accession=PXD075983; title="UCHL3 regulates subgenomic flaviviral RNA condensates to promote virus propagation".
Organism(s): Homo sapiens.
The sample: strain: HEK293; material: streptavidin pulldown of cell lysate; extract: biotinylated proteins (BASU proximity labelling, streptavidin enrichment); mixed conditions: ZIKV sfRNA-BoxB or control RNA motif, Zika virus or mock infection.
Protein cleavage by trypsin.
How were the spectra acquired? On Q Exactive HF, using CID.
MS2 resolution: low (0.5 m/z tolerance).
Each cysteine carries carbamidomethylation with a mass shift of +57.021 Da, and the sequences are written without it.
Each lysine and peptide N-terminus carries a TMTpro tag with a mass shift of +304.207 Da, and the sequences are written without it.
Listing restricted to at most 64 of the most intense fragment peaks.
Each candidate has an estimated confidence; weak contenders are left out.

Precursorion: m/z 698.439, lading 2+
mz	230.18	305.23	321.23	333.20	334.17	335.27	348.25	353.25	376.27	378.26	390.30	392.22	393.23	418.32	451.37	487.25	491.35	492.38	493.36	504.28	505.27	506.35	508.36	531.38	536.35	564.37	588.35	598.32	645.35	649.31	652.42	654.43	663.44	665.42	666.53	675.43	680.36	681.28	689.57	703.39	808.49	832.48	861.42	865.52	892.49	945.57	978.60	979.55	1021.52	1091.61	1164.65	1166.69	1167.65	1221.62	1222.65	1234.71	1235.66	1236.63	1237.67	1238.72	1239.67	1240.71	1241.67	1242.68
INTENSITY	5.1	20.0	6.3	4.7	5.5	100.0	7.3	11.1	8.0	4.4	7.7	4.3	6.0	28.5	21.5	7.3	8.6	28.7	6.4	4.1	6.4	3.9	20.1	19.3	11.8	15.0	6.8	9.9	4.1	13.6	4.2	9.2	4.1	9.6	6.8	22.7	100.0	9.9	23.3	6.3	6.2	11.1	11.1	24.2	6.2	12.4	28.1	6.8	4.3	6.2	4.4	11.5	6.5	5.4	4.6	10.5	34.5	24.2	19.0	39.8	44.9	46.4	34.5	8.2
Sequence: LLGDELK [99%]
Modifications: only the fixed ones
Chemical formula: C51[13C]14H112N10[15N]4O18
Bond coverage: 6 of 6
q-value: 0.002
Source protein: Centromere-associated protein E (CENPE, Q02224)
Residues: 1089-1095
Protein's organism: Homo sapiens
Precursor neutral mass: 1394.863 Da
Residues the ladder does not order: none
Fragment annotation: b1 418.32, y6 978.60, y5 865.52, p-H2O++ 689.57, y3-H2O or a4 675.43, y1 451.37, b2 531.38, y2 564.37, b6 945.57, b5 832.48, a1 390.30, b3 588.35, y6 M+1 979.55, b4 703.39, y4 808.49